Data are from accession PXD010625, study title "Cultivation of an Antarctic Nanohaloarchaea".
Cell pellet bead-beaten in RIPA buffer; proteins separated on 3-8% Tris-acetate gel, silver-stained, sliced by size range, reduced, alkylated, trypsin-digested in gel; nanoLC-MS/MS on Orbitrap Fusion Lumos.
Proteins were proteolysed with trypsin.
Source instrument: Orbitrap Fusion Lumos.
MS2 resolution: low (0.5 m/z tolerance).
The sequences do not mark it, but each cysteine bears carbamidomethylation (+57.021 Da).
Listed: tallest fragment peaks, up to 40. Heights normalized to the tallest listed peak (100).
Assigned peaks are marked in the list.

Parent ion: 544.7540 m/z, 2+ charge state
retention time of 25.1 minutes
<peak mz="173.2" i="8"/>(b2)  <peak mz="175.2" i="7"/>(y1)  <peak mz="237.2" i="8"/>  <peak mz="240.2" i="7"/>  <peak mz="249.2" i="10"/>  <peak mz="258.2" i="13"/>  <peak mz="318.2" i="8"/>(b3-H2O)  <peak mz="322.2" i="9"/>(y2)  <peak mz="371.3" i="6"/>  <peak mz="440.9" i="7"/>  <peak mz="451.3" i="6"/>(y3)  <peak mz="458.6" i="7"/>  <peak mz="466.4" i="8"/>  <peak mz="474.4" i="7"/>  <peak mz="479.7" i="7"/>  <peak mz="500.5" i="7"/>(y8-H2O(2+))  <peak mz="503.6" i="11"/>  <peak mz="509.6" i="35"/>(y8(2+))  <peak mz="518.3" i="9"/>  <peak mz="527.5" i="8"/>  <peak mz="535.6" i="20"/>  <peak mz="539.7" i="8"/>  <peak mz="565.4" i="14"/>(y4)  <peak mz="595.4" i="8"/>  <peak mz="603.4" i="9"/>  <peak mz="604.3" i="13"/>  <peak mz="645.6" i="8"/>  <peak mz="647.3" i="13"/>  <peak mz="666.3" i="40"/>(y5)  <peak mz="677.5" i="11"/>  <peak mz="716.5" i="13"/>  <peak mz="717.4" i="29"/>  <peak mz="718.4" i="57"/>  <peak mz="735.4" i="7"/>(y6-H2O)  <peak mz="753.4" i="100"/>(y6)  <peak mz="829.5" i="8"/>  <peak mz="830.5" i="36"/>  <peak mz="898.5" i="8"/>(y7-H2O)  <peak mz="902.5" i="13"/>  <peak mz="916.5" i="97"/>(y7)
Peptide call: ATYSTNEFR, very strong, 99%
Modified residues: none | Calculated mass: 1087.4934 Da | Matched intensity: 49% | Bond coverage: 8 of 8 | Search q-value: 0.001 | Neutral mass: 1087.493 Da